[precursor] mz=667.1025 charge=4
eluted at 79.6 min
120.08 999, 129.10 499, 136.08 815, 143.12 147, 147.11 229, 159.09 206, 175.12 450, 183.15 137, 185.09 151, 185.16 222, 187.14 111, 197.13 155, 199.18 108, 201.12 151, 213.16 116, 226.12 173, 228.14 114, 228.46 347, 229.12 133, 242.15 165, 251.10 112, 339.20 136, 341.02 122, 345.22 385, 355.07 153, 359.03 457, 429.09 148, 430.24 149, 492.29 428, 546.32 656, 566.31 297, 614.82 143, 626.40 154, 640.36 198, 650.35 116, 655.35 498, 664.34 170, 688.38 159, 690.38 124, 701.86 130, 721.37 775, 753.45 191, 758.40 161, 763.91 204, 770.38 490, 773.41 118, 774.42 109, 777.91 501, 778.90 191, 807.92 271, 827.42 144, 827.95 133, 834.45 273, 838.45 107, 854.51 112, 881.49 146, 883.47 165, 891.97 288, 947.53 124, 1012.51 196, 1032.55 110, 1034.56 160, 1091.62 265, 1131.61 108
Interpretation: GSVVLDHVFHHVNLVEIDYFGLR, 99%
Calculated monoisotopic mass: 2664.3813 Da
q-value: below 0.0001
Source protein: Band 4.1-like protein 4A (EPB41L4A, Q9HCS5)
Neutral mass: 2664.381 Da
Order not shown by the fragments: G1-H11, G21-L22
Matched peaks:
120.08	imm. F
136.08	imm. Y
175.12	y1
185.16	internal VL-CO
201.12	internal LD-CO
213.16	internal VL
226.12	b3-H2O
228.14	internal NL
229.12	internal LD
345.22	y3
492.29	y4
614.82	b11^2
655.35	y5
664.34	b12^2
721.37	b13^2
770.38	y6
777.91	b14^2
883.47	y7
891.97	b16^2
1012.51	y8

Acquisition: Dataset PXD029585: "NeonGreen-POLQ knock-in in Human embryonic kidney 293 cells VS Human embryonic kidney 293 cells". The sample analysed here came from Homo sapiens. Sample details: strain: HEK-293T; material: nuclear extract; extract: mNeonGreen-Trap immunoprecipitation. Digestion: trypsin. Fragmentation: HCD; instrument: Orbitrap Exploris 480.